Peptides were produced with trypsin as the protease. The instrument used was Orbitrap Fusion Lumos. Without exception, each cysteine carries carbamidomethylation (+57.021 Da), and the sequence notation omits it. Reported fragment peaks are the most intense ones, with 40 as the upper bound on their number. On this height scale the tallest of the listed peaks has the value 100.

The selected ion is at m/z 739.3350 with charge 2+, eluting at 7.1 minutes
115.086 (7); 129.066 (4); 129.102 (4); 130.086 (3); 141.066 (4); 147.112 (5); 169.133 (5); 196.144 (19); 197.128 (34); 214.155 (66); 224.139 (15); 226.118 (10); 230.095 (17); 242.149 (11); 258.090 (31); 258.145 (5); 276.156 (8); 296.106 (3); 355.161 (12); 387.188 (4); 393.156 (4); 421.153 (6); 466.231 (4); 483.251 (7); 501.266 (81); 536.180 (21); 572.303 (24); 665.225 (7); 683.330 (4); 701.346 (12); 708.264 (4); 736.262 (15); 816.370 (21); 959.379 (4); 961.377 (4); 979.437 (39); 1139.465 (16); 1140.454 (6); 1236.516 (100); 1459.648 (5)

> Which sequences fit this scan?
QLPCYDEAPQEK, firm

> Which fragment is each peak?
129.10 -> y1-H2O | 130.09 -> y1-NH3 | 147.11 -> y1 | 214.16 -> a2 | 224.14 -> b2-H2O | 226.12 -> internal-PQ | 230.10 -> internal-PC-CO | 242.15 -> b2 | 258.09 -> internal-PC | 258.15 -> y2-H2O | 276.16 -> y2 | 355.16 -> internal-PQE | 387.19 -> y3-NH3 | 421.15 -> internal-PCY | 483.25 -> y4-H2O | 501.27 -> y4 | 536.18 -> internal-PCYD | 572.30 -> y5 | 665.23 -> internal-PCYDE | 683.33 -> y6-H2O | 701.35 -> y6 | 736.26 -> internal-PCYDEA | 816.37 -> y7 | 979.44 -> y8 | 1139.47 -> y9 | 1236.52 -> y10

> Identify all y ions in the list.
y1, y2, y4, y5, y6, y7, y8, y9 and y10.

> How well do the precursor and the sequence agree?
We calculate m/z 739.3350, so the error is 0.0 ppm.

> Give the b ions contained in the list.
b2.

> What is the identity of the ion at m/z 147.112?
The peak at m/z 147.112 is the ion y1, which here means the last residue (K), charge 1+.